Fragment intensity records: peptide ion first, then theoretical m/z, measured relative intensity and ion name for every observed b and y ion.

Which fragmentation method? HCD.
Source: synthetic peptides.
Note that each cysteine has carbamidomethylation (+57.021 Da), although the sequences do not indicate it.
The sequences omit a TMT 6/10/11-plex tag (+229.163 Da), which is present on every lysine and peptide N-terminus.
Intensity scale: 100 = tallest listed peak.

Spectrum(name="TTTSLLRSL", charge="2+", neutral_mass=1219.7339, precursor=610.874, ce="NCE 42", m_z=[132.102,219.134,331.218,375.235,432.266,488.319,501.811,533.313,545.327,601.403,620.345,688.435,733.429,789.483,846.513,890.531], intensity=[10.0,20.0,27.0,13.0,14.0,14.0,31.0,23.0,16.0,5.0,100.0,10.0,76.0,11.0,25.0,20.0], ion=["y1","y2","b1","y3","b2","y4","b7²⁺","b3","b8²⁺","y5","b4","y6","b5","y7","b6","y8"])

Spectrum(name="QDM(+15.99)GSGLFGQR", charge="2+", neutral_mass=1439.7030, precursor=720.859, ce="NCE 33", m_z=[175.119,303.178,358.229,360.199,473.256,507.267,677.373,764.405,821.426,934.450,968.462,1081.519,1083.489,1266.599], intensity=[55.0,4.0,49.0,12.0,100.0,8.0,10.0,4.0,16.0,10.0,8.0,4.0,3.0,2.0], ion=["y1","y2","b1","y3","b2","y4","y6","y7","y8","b7","y9","b8","y10","b10"])

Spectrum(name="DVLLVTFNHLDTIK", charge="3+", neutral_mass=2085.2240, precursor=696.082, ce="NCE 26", m_z=[376.276,478.292,590.407,634.864,691.406,705.434,748.919,818.518], intensity=[25.0,25.0,25.0,100.0,75.0,100.0,50.0,50.0], ion=["y1","y6²⁺","y3","b9²⁺","b10²⁺","y4","b11²⁺","y5"])

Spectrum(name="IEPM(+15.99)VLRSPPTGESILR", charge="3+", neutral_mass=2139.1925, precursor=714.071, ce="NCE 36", m_z=[175.119,288.203,343.254,436.745,472.297,485.272,488.319,542.823,569.350,586.339,663.380,674.383,683.392,712.915,716.385,762.426,775.431,815.453,826.948,834.959,870.464,872.484,899.480,927.006,969.536,983.548,1056.568], intensity=[94.7,5.3,36.8,10.5,84.2,42.1,36.8,21.1,5.3,10.5,5.3,10.5,10.5,15.8,15.8,5.3,10.5,15.8,21.1,21.1,31.6,42.1,5.3,10.5,100.0,10.5,57.9], ion=["y1","y2","b1","y8²⁺","b2","y9²⁺","y4","b7²⁺","b3","b8²⁺","y12²⁺","y6","b10²⁺","y13²⁺","b4","b12²⁺","y7","b5","b13²⁺","y15²⁺","b14²⁺","y8","y16²⁺","b15²⁺","y9","b16²⁺","y10"])

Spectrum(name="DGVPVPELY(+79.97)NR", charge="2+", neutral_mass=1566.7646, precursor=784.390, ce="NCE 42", m_z=[175.119,289.162,345.197,402.219,436.189,501.287,532.192,598.340,645.276,697.408,871.371,923.504,1067.492,1223.582], intensity=[41.0,9.0,55.0,100.0,3.0,87.0,8.0,20.0,22.0,29.0,35.0,9.0,29.0,14.0], ion=["y1","y2","b1","b2","y6²⁺","b3","y3","b4","y4","b5","y6","b7","y8","y10"])

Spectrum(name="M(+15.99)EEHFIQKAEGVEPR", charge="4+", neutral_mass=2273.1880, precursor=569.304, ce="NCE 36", m_z=[175.119,272.172,386.678,401.214,460.213,500.283,506.248,506.611,516.755,530.290,547.309,557.304,557.825,573.304,580.784,590.323,592.311,621.854,625.334,633.337,635.291,668.348,678.396,686.347,751.930,757.384,759.413,772.350,820.460,887.964,1032.502,1114.642], intensity=[27.0,100.0,64.0,3.0,21.0,2.0,12.0,8.0,4.0,4.0,5.0,22.0,30.0,6.0,3.0,3.0,8.0,83.0,3.0,2.0,18.0,6.0,93.0,11.0,63.0,20.0,1.0,20.0,4.0,1.0,1.0,2.0], ion=["y1","y2","b4²⁺","y3","b5²⁺","y4","b2","b8³⁺","b6²⁺","b9³⁺","y12³⁺","y5","y8²⁺","b10³⁺","b7²⁺","y13³⁺","b11³⁺","y9²⁺","b12³⁺","y14³⁺","b3","b13³⁺","y10²⁺","y6","y11²⁺","y7","b8²⁺","b4","y12²⁺","b11²⁺","b6","y8"])

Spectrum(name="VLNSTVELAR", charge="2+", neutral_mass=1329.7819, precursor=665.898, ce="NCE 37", m_z=[175.119,246.156,329.239,359.240,442.323,488.283,556.366,587.351,643.398,688.399,744.445,775.431,843.514,889.474,972.556,1002.558,1085.640,1156.677], intensity=[100.0,12.0,83.0,48.0,30.0,7.0,27.0,7.0,24.0,10.0,53.0,16.0,32.0,34.0,77.0,73.0,16.0,21.0], ion=["y1","y2","b1","y3","b2","y4","b3","y5","b4","y6","b5","y7","b6","y8","b7","y9","b8","b9"])